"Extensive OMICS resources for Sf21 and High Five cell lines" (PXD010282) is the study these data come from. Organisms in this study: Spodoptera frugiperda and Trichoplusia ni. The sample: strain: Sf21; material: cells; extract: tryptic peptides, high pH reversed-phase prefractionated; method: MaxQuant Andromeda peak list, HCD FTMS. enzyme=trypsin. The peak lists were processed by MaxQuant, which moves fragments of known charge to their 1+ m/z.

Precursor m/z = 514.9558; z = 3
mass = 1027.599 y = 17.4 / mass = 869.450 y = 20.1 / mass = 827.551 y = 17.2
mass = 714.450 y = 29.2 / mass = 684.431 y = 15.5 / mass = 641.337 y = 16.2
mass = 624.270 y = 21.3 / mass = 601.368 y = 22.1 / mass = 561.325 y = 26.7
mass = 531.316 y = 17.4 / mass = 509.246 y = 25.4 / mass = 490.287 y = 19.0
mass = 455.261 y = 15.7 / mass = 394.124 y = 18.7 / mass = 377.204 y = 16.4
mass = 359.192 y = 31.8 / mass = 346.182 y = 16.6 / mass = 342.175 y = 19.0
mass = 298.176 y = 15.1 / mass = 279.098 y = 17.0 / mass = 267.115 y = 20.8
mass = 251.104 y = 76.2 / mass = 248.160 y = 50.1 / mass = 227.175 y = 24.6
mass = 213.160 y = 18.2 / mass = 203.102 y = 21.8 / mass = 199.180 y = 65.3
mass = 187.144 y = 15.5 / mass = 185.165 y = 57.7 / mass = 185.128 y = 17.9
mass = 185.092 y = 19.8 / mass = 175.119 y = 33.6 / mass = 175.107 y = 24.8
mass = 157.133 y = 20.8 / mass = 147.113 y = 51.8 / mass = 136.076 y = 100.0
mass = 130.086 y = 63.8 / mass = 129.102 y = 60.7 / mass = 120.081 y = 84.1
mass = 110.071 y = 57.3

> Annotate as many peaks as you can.
mz,ion
136.076,Y immonium
199.180,a(2)
130.086,y(1)-NH3
129.102,y(1)-H2O
110.071,H immonium
147.113,y(1)
248.160,y(2)
359.192,y(3)-H2O
561.325,y(5)
227.175,b(2)
157.133,internal LA-CO
869.450,b(7)
490.287,y(4)
185.128,internal LA
377.204,y(3)
641.337,b(5)

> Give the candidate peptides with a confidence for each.
LINHYVELAIETK (almost certain)

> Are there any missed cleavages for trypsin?
Zero.